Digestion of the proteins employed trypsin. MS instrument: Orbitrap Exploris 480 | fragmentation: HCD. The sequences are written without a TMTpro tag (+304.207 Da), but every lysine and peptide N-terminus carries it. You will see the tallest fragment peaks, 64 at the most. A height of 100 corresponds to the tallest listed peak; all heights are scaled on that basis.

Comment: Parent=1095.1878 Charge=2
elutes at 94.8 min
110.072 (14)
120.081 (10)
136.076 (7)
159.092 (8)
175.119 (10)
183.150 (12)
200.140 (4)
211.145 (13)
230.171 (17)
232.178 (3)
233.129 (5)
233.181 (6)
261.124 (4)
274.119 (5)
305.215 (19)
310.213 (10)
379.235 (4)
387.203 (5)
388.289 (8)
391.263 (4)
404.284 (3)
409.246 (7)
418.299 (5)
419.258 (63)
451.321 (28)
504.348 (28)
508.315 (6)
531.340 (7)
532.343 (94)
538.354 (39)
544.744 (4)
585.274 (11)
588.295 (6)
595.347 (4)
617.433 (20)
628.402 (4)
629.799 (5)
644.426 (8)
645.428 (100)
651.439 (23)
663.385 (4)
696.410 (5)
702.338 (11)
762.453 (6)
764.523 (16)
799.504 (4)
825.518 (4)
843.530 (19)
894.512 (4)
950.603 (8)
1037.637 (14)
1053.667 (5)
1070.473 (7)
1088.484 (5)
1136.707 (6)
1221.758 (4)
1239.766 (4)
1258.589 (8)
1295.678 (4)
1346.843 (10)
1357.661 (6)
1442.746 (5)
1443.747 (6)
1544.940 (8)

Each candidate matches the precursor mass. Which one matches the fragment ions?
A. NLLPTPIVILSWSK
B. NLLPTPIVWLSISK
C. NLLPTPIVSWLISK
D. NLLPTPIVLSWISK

C

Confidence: 99%
Explained peaks:
- y1 +K, 451.32
- y2 +S, 538.35
- y3 +I, 651.44
- y4 +L, 764.52
- y5 +W, 950.60
- y6 +S, 1037.64
- y7 +V, 1136.71
- y9 +PI, 1346.84
- y11 +PT, 1544.94
- b1 +N, 419.26
- b2 +L, 532.34
- b3 +L, 645.43
- b5 +PT, 843.53
- b7 +PI, 1053.67
- b9 +VS, 1239.77
- b3-NH3, 628.40
- b5-H2O, 825.52
- b9-H2O, 1221.76
- a1, 391.26
- a2, 504.35
- a3, 617.43
- int LP-CO, 183.15
- int LP, 211.15
- int SW, 274.12
- int PIV, 310.21
- int SWL, 387.20
- int LPTP, 409.25
- int PTPIV, 508.32
- int PTPIVS, 595.35
- int PIVSWL, 696.41
- immonium W, 159.09
- cleaved tag, 305.22